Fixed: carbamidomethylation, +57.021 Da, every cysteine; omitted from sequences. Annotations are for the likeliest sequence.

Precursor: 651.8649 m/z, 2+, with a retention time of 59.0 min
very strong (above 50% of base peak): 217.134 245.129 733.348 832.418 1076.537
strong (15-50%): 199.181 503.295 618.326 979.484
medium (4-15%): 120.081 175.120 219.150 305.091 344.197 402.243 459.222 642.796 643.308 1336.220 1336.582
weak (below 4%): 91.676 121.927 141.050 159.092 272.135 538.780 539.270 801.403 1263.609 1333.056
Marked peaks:
175.120 → y1 +R
402.243 → y3 +LN
503.295 → y4 +T
618.326 → y5 +D
733.348 → y6 +D
832.418 → y7 +V
979.484 → y8 +F
1076.537 → y9 +P
538.780 → y9^2
272.135 → y2-17
199.181 → a2
217.134 → int PF-28
245.129 → int PF
344.197 → int PFV
459.222 → int PFVD
120.081 → imm F
Likeliest peptide: LIPFVDDTLNR
Estimated probability: 90%
Next best: none close
Modifications: none | Formula: C59H95N15O18 | Theoretical neutral mass: 1301.6980 Da | Error: +13.3 ppm | Matched intensity: 89% | Bond coverage: 8 of 10 | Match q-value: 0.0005 | Organism: Sordaria macrospora | Measured neutral mass: 1301.715 Da | Residues the ladder does not order: L9-N10

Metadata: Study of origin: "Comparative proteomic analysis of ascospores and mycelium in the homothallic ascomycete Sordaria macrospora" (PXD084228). Sample origin: Sordaria macrospora. Sample details: genotype: wild type; medium: SWG medium. Proteins were proteolysed with trypsin. Instrument used: Q Exactive HF. Fragmentation used: HCD.